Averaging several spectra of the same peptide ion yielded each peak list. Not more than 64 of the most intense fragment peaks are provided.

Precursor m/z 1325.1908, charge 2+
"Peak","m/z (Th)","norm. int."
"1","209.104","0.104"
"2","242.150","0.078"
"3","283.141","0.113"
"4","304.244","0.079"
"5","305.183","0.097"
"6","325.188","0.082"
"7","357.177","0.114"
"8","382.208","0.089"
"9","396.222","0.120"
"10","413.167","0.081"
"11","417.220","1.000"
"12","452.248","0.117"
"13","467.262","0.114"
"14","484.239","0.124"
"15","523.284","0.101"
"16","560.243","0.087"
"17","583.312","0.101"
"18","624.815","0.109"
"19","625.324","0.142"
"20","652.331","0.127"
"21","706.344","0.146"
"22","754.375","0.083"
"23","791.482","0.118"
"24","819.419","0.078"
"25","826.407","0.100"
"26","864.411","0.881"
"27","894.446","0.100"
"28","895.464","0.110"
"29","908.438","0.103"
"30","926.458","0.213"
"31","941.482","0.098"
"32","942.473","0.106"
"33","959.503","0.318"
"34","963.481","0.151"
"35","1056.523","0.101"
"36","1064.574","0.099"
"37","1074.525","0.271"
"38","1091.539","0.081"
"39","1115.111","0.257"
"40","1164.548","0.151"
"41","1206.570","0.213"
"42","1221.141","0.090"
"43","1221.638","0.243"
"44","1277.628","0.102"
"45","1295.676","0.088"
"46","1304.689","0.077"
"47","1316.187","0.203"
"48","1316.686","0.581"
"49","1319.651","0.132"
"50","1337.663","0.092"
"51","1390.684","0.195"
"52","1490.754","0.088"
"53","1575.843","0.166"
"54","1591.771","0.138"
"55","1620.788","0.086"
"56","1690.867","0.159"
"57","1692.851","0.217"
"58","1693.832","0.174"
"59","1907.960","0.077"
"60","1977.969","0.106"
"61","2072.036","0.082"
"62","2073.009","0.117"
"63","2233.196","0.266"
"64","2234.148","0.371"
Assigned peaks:
| m/z | ion |
|---|---|
| 417.220 | y4 |
| 959.503 | y9 |
| 1074.525 | y10 +D |
| 1115.111 | y20++ |
| 1221.141 | y22++ +PD |
| 209.104 | b2 +AH |
| 894.446 | b8 |
| 1575.843 | b14 |
| 1690.867 | b15 +D |
| 2233.196 | b20 |
| 941.482 | y9-H2O |
| 942.473 | y9-NH3 |
| 1056.523 | y10-H2O |
| 1316.187 | prec-H2O++ |
| 1316.686 | prec-NH3++ |
| 895.464 | b8 iso1 |
| 1221.638 | y22++ iso1 |
Top candidate: AHPDVFNILLQVLDDGRLTDGQGR
Certainty: very likely
Other contenders: none
Modified residues: none
Calculated mass: 2648.3671 Da
Intensity explained: 39%
Cleavages seen: 6 of 23
Protein's organism: Escherichia coli

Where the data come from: The sample originates from Escherichia coli. Fragment ions were generated by HCD.